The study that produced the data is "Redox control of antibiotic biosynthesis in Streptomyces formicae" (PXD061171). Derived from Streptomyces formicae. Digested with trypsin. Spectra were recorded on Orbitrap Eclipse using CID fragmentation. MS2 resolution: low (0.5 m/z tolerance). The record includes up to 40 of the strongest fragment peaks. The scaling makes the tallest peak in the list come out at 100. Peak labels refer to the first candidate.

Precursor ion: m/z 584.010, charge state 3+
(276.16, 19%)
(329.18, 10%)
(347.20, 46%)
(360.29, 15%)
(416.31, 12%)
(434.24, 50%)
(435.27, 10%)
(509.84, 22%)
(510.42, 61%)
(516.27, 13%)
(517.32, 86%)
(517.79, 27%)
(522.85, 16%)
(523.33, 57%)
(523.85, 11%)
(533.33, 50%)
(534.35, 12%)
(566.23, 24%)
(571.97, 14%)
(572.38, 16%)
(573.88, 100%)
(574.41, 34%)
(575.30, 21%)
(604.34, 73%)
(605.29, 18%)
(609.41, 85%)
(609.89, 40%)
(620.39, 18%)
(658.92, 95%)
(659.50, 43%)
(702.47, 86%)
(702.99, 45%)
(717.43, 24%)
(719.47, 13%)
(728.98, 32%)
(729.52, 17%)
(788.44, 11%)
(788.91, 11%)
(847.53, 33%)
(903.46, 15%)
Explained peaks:
- y2+, 276.16
- y3-H2O+, 329.18
- y3+, 347.20
- y4-H2O+, 416.31
- y4+, 434.24
- y4+ isotope, 435.27
- y9++ or y5-NH3+, 516.27
- b6++, 517.32
- y5+, 533.33
- y5+ isotope, 534.35
- y10++, 566.23
- b7++, 573.88
- y6+, 604.34
- y6+ isotope, 605.29
- b8++, 609.41
- b3+, 620.39
- b9++, 658.92
- b10++, 702.47
- y7+, 717.43
- b4+, 719.47
- b11-H2O++, 728.98
- b12++, 788.44
- b5+, 847.53
- y8+, 903.46
Peptide: (+304.21)-TTLVQWLAVSATR
Certainty: confident, 99%
Modifications: a TMTpro tag on the N-terminus | Theoretical neutral mass: 1749.0110 Da | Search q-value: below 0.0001 | Protein: NACHT domain-containing protein (KY5_4494c, A0A291QD15) | Location: 312-324 | Species: Streptomyces formicae | Measured neutral mass: 1749.008 Da